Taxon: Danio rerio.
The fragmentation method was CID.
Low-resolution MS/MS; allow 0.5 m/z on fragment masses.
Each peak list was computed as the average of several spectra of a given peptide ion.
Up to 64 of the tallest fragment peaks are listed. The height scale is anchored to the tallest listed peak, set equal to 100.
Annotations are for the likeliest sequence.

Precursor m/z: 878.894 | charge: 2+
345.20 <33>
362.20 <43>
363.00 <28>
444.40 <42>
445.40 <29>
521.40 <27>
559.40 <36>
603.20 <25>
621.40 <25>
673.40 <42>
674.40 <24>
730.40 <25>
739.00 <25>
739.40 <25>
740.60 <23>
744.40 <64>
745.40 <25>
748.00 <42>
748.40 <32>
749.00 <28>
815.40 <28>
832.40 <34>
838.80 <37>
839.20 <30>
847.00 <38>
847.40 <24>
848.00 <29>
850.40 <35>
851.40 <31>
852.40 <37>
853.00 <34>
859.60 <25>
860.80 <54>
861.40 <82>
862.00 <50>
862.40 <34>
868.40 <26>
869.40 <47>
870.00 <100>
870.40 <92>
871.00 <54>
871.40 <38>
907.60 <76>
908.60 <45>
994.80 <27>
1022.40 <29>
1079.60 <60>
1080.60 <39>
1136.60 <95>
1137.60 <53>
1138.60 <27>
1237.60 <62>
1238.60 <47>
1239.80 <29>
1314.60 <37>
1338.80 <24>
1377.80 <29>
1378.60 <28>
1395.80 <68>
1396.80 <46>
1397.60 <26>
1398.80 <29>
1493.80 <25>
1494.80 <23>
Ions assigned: p-H2O++ 870.00; y11 1136.60; y8 907.60; y14 1395.80; y7 744.40; y12 1237.60; y10 1079.60; y11 isotope 1137.60; y12 isotope 1238.60; y14 isotope 1396.80; y8 isotope 908.60; b3 362.20; y6 673.40; y15++ 748.00; y4 444.40; y10 isotope 1080.60; y5 559.40; b9 850.40; b9-H2O 832.40; y3 345.20; b6 621.40; y7 isotope 745.40; b6-H2O 603.20; y15-H2O++ 739.00; y6 isotope 674.40; y13 1338.80; y15 1494.80
Rank 1: M[Oxidation]DVGTTGGDYANDVVAR
Conf.: firm
Competing matches: -
Chemical formula: C71H113N21O29S | Theoretical neutral mass: 1755.7734 Da | Cleavages seen: 12 of 16 | Order not fixed by the main ion series: M1-D2, G8-D9, V15-R17